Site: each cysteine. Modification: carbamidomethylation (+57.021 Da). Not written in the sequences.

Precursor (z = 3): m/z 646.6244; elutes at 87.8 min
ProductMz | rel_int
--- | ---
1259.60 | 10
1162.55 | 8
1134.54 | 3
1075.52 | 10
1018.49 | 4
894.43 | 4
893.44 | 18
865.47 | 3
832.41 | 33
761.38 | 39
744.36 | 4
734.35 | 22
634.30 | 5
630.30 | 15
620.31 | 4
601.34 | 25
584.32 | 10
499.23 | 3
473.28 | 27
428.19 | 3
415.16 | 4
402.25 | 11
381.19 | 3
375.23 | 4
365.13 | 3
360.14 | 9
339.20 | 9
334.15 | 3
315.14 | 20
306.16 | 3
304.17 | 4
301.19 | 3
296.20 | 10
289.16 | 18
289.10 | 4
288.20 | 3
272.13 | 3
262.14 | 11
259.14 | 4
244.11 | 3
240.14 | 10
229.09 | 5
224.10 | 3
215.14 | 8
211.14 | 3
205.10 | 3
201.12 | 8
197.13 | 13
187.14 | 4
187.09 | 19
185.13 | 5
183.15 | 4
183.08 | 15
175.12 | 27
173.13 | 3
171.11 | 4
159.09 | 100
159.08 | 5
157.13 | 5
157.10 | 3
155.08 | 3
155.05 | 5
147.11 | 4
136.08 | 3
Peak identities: 175.12 is y1 | 289.16 is y2 | 402.25 is y3 | 473.28 is y4 | 601.34 is y5 | 761.38 is y6 | 381.19 is y6²⁺ | 832.41 is y7 | 1018.49 is y8 | 1075.52 is y9 | 1162.55 is y10 | 1259.60 is y11 | 630.30 is y11²⁺ | 315.14 is b3 | 272.13 is y2-NH3 | 584.32 is y5-NH3 | 744.36 is y6-NH3 | 157.13 is internal AI-CO | 185.13 is internal AI | 205.10 is internal FG | 244.11 is internal GW | 289.10 is internal CQ | 306.16 is internal WF-CO | 334.15 is internal WF | 360.14 is internal ACQ | 365.13 is internal FGC | 428.19 is internal PSGW | 499.23 is internal PSGWA | 159.09 is imm. W
Hits:
#1 GAWFGCPSGWACQAINR - 99%
Chemical formula: C85H120N26O23S2
Mass error: +2.7 ppm
Bonds covered: 12 of 16
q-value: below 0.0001
From protein: Substrate-binding region of ABC-type glycine betaine transport system (Pden_3856, A1B8S8)
Protein positions: 151-167
Precursor neutral mass: 1936.851 Da
Residues whose order the peaks leave open: G1-W3, F4-C6

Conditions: Origin (species): Paracoccus denitrificans PD1222. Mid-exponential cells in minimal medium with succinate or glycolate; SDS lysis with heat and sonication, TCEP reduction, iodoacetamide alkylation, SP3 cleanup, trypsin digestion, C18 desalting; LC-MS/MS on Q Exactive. Protein digestion was performed with trypsin. The measurements were made on Q Exactive.